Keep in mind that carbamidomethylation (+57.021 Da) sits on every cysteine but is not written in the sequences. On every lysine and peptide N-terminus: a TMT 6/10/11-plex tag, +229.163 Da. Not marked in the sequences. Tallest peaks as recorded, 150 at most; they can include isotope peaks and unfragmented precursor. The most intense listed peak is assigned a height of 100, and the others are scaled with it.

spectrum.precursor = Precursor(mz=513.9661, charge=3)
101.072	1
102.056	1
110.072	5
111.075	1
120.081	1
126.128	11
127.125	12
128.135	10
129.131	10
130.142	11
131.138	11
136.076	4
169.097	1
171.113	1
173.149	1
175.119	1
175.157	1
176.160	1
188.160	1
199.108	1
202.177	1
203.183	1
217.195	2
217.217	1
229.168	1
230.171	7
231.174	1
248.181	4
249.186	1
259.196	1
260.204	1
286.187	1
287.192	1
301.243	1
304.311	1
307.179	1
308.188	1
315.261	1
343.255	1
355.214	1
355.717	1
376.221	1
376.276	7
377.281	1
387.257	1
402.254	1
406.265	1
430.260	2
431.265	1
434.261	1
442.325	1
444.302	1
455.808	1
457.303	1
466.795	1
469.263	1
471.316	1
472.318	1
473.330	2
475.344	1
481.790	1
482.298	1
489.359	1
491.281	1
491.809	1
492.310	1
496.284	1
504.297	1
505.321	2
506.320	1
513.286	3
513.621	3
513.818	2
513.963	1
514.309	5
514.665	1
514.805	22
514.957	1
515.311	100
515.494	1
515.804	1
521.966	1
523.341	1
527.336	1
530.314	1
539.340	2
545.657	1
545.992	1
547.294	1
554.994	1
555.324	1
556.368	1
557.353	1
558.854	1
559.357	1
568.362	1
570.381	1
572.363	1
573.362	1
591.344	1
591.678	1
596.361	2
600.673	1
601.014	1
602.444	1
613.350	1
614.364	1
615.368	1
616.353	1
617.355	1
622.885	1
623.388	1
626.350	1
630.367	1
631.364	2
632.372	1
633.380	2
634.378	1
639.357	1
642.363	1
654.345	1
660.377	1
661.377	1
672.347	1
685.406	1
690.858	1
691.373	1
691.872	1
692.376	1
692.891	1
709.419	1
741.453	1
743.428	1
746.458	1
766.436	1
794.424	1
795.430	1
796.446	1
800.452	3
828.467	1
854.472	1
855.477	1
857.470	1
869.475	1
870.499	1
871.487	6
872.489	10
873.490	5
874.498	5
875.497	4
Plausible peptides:
* ATQTYLQEK, 99%
Modifications: only the fixed ones
Calculated monoisotopic mass: 1538.8710 Da
Precursor mass error: +3.5 ppm
Bonds covered: 7 of 8
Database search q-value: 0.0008
Measured neutral mass: 1538.876 Da
Order not fixed by the main ion series: A1-T2
Marked peaks: 376.276 -> y1, 505.321 -> y2, 633.380 -> y3, 746.458 -> y4, 402.254 -> b2, 530.314 -> b3, 631.364 -> b4, 794.424 -> b5, 615.368 -> y3-H2O, 616.353 -> y3-NH3, 308.188 -> y3-H2O^2+, 613.350 -> b4-H2O, 513.963 -> precursor^3+, 101.072 -> immonium Q, 102.056 -> immonium E, 136.076 -> immonium Y, 230.171 -> intact tag, 126.128 -> tag reporter, 127.125 -> tag reporter, 128.135 -> tag reporter, 129.131 -> tag reporter, 130.142 -> tag reporter, 131.138 -> tag reporter, 231.174 -> intact tag isotope, 377.281 -> y1 isotope, 506.320 -> y2 isotope, 617.355 -> y3-NH3 isotope, 632.372 -> b4 isotope, 634.378 -> y3 isotope, 795.430 -> b5 isotope

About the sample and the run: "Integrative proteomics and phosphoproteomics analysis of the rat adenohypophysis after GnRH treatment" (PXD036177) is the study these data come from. Organism: Rattus norvegicus. Experimental condition: material: adenohypophysis; multiplexed conditions: negative control and GnRH (gonadorelin) treated. The proteins had been digested by trypsin. These are HCD spectra acquired on Q Exactive HF.